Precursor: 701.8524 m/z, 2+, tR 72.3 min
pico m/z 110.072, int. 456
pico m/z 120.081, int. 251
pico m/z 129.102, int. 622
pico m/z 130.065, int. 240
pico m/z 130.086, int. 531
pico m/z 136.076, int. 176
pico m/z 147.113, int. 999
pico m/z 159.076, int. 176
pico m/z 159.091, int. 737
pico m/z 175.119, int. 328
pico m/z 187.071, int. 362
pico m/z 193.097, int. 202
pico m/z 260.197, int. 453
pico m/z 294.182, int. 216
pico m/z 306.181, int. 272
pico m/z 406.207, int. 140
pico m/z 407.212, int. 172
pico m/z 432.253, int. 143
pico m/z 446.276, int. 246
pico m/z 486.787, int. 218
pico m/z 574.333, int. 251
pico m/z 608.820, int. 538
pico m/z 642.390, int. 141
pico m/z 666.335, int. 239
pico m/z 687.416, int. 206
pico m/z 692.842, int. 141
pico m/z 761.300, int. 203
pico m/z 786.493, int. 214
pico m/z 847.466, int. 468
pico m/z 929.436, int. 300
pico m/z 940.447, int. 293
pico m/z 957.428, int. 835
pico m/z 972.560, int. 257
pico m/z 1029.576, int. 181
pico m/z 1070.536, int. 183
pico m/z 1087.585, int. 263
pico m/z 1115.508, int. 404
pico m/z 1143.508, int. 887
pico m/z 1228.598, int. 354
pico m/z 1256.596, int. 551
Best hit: ADEDSSRPVWLK (high)
Elemental formula: C61H95N17O21 | Calculated mass: 1401.6888 Da | Precursor error: +1.0 ppm | Share of listed intensity explained: 67% | Bond coverage: 8 of 11 | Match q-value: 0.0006 | Species: Homo sapiens | Peptide ends: one end was not made by the enzyme
Fragment annotation: 129.102 y1-H2O, 130.086 y1-NH3, 147.113 y1, 159.076 a2, 159.091 imm. W, 187.071 b2, 260.197 y2, 446.276 y3, 486.787 y8++, 608.820 y10++, 666.335 y11++, 692.842 prec-H2O++, 761.300 b7, 929.436 a9, 957.428 b9, 972.560 y8, 1087.585 y9, 1115.508 a10, 1143.508 b10, 1228.598 a11, 1256.596 b11

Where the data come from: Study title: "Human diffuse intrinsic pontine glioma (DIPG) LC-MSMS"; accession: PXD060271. Material from Homo sapiens was analysed. enzyme=trypsin. MS instrument: Q Exactive HF | fragmentation: HCD.